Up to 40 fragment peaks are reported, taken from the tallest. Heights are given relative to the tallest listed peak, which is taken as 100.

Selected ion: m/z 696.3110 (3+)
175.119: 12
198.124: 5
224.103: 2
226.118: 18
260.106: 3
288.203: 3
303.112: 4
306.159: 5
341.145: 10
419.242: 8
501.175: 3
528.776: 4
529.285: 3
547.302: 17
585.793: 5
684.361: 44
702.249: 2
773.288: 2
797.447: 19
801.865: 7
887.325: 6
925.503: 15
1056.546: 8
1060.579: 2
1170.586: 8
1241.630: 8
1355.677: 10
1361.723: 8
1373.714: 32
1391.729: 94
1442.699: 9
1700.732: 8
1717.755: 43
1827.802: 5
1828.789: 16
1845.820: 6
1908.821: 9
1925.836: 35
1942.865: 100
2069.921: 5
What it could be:
1. GSPQDC[Carbamidomethyl]SNANMQIHQLMR | very strong
Modifications: carbamidomethylation on C6
Elemental formula: C82H135N29O29S3
Share of listed intensity explained: 72%
Cleavages seen: 16 of 17
Fragment ions:
ion	m/z
y16	1942.865
y5	684.361
y14	1717.755
y16-NH3	1925.836
y6	797.447
int. PQ	226.118
y4	547.302
y15-NH3	1828.789
y7	925.503
y1	175.119
y11	1355.677
int. PQD	341.145
y12	1442.699
y9	1170.586
y8	1056.546
y14-NH3	1700.732
y10	1241.630
y3	419.242
y13 2+	801.865
y15	1845.820
y15-H2O	1827.802
int. PQ-CO	198.124
y9 2+	585.793
y2	306.159
y8 2+	528.776
int. PQDC[Carbamidomethyl]	501.175
int. MQ	260.106
b3-H2O	224.103
int. PQDC[Carbamidomethyl]SN	702.249

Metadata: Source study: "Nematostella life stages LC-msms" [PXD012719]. Sample from Nematostella vectensis. Proteins were cut into peptides with trypsin. For these measurements the instrument was Q Exactive. Fragment m/z values are singly charged equivalents where a charge could be assigned, and as recorded otherwise.